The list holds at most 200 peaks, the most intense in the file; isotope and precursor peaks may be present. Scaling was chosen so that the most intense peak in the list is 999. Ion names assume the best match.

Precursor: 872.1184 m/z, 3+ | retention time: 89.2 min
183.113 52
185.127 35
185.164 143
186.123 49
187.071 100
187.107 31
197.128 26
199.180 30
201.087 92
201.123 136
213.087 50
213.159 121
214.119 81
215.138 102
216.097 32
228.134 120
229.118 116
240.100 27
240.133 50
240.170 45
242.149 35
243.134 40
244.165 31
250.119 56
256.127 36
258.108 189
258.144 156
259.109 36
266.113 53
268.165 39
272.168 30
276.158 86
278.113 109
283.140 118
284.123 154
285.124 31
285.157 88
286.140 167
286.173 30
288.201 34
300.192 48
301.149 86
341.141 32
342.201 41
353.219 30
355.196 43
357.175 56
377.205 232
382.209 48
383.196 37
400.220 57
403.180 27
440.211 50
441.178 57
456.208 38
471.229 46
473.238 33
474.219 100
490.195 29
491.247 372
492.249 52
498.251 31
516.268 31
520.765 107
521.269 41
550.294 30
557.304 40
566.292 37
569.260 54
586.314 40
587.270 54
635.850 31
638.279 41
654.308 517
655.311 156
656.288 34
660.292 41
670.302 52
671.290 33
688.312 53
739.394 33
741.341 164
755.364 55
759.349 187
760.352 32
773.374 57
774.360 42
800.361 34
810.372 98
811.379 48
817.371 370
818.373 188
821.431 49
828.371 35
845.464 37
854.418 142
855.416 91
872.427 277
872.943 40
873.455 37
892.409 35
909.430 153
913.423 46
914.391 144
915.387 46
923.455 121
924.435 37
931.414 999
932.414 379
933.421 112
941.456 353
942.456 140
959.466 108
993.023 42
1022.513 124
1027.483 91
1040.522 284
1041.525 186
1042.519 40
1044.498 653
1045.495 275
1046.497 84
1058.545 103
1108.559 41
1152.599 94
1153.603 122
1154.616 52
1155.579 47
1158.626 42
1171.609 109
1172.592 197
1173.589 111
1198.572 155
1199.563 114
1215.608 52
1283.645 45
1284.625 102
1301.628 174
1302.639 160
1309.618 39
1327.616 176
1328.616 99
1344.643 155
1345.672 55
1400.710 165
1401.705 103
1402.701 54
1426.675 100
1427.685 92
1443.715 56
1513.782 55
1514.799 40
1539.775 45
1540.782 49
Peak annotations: 183.113 is int LS-H2O; 185.127 is int AL; 185.164 is int VL-CO; 187.071 is int GE; 187.107 is int SV; 201.087 is int EA; 201.123 is int LS; 213.159 is int VL; 216.097 is int NT; 228.134 is int IN; 229.118 is int VE; 240.100 is int GEA-H2O; 250.119 is int NY-CO; 258.108 is int GEA; 258.144 is a3; 259.109 is int GEA 13C; 276.158 is y2; 278.113 is int NY; 283.140 is int EK(carb)-H2O; 286.140 is b3; 300.192 is int LSV; 301.149 is int EK(carb); 342.201 is int LVE; 357.175 is b4; 377.205 is y3; 382.209 is int VEK(carb)-H2O; 400.220 is int VEK(carb); 403.180 is int ATET; 440.211 is b5-H2O; 441.178 is int NYY; 473.238 is y4-H2O; 474.219 is y4-NH3; 491.247 is y4; 492.249 is y4 13C; 569.260 is b6-H2O; 587.270 is b6; 654.308 is y5; 655.311 is y5 13C; 670.302 is b7-H2O; 688.312 is b7; 741.341 is b8-H2O; 759.349 is b8; 760.352 is b8 13C; 800.361 is y6-NH3; 817.371 is y6; 818.373 is y6 13C; 854.418 is b9-H2O; 855.416 is b9-H2O 13C; 914.391 is y7-NH3; 915.387 is y7-NH3 13C; 931.414 is y7; 932.414 is y7 13C; 933.421 is y7 13C2; 941.456 is b10-H2O; 942.456 is b10-H2O 13C; 959.466 is b10; 1027.483 is y8-NH3; 1040.522 is b11-H2O; 1041.525 is b11-H2O 13C; 1044.498 is y8; 1045.495 is y8 13C; 1046.497 is y8 13C2; 1058.545 is b11; 1153.603 is b12-H2O; 1154.616 is b12-H2O 13C; 1171.609 is b12; 1198.572 is y9-NH3; 1215.608 is y9; 1327.616 is y10-NH3; 1328.616 is y10-NH3 13C; 1344.643 is y10; 1426.675 is y11-NH3; 1427.685 is y11-NH3 13C; 1443.715 is y11; 1539.775 is y12-NH3; 1540.782 is y12-NH3 13C
Match: VGEATETALSVLVEK(carb)INYYNTEK (90%)
Chemical formula: C115H184N28O41 | Mass error: +6.1 ppm | Backbone bonds with an ion: 17 of 22 | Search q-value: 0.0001 | Protein match: P-type Ca(2+) transporter (DPMN_011761, A0A9D4N6R8) | Position in protein: 341-363 | Organism: Dreissena polymorpha | Residues whose order the peaks leave open: V1-E3, T5-E6, L9-S10, E22-K23

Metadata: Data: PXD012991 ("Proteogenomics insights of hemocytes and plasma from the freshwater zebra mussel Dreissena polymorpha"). Sample: Dreissena polymorpha. Enzymatic digestion was performed using trypsin. MS instrument: Q Exactive.